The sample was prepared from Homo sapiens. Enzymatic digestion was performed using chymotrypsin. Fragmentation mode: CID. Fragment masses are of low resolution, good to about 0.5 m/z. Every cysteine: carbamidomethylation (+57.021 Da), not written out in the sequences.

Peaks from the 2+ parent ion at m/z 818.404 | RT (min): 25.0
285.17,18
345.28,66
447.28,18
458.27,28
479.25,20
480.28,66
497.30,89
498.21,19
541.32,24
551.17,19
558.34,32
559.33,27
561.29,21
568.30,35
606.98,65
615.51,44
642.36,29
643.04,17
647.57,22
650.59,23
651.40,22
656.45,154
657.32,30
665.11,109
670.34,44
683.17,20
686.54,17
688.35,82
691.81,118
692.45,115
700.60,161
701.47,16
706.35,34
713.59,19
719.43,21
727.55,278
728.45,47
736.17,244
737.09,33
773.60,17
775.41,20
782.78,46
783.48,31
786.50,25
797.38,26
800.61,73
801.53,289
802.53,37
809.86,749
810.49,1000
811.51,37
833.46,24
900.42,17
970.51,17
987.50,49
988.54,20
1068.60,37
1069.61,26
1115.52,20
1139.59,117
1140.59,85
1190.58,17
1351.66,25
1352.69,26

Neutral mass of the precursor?
It is 1634.793 Da, since (m/z − 1.00728) × 2 gives that value.

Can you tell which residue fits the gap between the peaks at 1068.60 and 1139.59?
The gap comes to 70.99. The residue that fits is alanine (A), residue mass 71.04.

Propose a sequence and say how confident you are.
QRPDAPANHQNVAAF (very strong)

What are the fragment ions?
285.17 [b2], 479.25 [b4-H2O], 480.28 [b4-NH3], 497.30 [b4], 498.21 [b4 isotope], 568.30 [b5], 665.11 [b12^2+], 700.60 [b13^2+], 719.43 [b7-NH3], 736.17 [b14^2+], 786.50 [y7], 809.86 [precursor-H2O^2+], 833.46 [b8-NH3], 970.51 [b9-NH3], 987.50 [b9], 988.54 [b9 isotope], 1068.60 [y10], 1069.61 [y10 isotope], 1115.52 [b10], 1139.59 [y11], 1140.59 [y11 isotope], 1351.66 [y13], 1352.69 [y13 isotope]

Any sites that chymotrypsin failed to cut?
It has none.

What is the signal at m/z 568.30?
m/z: 568.30 | Ion: b5 | Description: the first 5 residues (QRPDA), charge 1+